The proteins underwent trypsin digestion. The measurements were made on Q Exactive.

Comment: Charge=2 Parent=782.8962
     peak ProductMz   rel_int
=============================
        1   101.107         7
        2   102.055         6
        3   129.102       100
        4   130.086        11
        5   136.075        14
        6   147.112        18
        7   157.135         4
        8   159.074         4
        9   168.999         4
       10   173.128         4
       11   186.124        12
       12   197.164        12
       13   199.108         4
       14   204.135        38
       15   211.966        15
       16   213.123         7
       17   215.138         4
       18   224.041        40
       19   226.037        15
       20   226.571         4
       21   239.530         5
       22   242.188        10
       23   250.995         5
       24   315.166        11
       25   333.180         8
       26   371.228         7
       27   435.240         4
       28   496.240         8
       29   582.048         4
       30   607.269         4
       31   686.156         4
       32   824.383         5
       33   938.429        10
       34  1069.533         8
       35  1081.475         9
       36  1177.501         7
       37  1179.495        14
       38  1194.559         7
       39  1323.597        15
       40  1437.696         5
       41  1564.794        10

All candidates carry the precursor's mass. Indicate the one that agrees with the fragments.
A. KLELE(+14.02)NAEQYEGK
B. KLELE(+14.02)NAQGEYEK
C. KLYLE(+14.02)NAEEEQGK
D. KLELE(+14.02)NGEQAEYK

Answer: A (KLELE(+14.02)NAEQYEGK). b and y ions matched in the spectrum: 12 for A, 8 for B, 4 for C and 8 for D.

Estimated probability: 90%
Fragment ions:
mz,ion
101.107,a1
102.055,immonium E
129.102,y1-H2O
130.086,y1-NH3
136.075,immonium Y
147.112,y1
186.124,y2-H2O
204.135,y2
242.188,b2
315.166,y3-H2O
333.180,y3
371.228,b3
496.240,y4
607.269,y5-NH3
824.383,y7
938.429,y8
1069.533,b9
1081.475,y9
1194.559,y10
1323.597,y11
1564.794,precursor